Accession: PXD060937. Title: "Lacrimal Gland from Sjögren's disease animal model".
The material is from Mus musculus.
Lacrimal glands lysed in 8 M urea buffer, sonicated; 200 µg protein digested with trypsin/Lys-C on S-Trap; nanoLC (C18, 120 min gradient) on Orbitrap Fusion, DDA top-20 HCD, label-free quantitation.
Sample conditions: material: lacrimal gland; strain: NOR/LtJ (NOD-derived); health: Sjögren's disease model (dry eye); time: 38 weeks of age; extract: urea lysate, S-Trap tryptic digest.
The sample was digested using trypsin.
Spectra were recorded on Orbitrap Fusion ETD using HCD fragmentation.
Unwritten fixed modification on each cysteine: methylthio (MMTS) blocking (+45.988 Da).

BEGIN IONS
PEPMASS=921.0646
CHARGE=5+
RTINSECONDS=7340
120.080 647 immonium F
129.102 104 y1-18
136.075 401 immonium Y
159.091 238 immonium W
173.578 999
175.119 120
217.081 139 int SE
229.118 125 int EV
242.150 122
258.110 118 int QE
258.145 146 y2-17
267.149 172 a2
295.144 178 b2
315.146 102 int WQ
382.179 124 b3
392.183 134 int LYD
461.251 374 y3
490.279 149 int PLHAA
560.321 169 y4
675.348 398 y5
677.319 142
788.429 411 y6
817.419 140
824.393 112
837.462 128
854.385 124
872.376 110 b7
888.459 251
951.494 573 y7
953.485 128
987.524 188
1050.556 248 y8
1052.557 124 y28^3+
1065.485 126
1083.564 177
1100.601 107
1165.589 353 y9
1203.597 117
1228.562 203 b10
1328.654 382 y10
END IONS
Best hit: FFSPYTEVQEFAIVPLHAAPTEAVSEIDALYDVYLDVWQK - 0.90
Theoretical neutral mass: 4600.2730 Da | Mass error: +3.0 ppm | Backbone bonds with an ion: 13 of 39 | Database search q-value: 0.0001 | From protein: Deoxyribonuclease-1 (Dnase1, P49183) | Protein positions: 140-179 | Measured neutral mass: 4600.287 Da | Residues the ladder does not order: P4-E7, V8-E10, F11-A12, I13-L30, W38-K40